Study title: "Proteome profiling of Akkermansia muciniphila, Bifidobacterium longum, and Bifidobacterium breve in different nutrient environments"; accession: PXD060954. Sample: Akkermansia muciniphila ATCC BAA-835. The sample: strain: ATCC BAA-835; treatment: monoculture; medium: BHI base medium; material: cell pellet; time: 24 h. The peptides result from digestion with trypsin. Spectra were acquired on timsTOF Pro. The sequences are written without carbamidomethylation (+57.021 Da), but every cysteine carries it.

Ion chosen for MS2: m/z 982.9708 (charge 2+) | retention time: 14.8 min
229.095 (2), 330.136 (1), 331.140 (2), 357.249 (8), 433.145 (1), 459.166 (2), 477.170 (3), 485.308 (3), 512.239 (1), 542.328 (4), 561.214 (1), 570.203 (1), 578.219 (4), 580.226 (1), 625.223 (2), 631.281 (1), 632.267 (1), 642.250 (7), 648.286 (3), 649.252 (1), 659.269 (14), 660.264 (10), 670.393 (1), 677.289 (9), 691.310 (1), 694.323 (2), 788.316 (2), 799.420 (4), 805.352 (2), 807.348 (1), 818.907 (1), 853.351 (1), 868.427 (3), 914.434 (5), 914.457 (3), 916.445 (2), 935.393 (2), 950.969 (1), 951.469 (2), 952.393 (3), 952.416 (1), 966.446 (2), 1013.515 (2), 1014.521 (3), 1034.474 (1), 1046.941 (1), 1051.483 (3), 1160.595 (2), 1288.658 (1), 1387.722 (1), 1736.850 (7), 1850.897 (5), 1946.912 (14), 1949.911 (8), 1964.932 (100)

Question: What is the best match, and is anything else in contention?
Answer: NNTM(+15.99)TVQFVDEQGQPIK, very high

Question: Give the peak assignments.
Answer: b_2 at 229.095, b_3 at 330.136, y_3 at 357.249, b_4-H2O at 459.166, b_4 at 477.170, y_4 at 485.308, y_5 at 542.328, b_5 at 578.219, b_6-H2O at 659.269, b_6-NH3 at 660.264, y_6 at 670.393, b_6 at 677.289, b_7-NH3 at 788.316, y_7 at 799.420, b_7 at 805.352, y_8 at 914.457, b_8-NH3 at 935.393, parent-CH4SO(2+) at 950.969, parent-CH4SO(2+) iso1 at 951.469, b_8 at 952.416, y_9 at 1013.515, b_9-NH3 at 1034.474, b_9 at 1051.483, y_10 at 1160.595, y_11 at 1288.658, y_12 at 1387.722, y_15 at 1736.850, y_16 at 1850.897, parent at 1964.932

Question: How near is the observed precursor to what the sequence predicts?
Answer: The theoretical m/z is 982.9727, which gives an error of -2.0 ppm.

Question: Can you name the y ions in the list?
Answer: y3, y4, y5, y6, y7, y8, y9, y10, y11, y12, y15 and y16.

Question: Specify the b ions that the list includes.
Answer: b2, b3, b4, b5, b6, b7, b8 and b9.

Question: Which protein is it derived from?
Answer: Uncharacterized protein (Amuc_1569, B2ULK3), residues 117 to 133.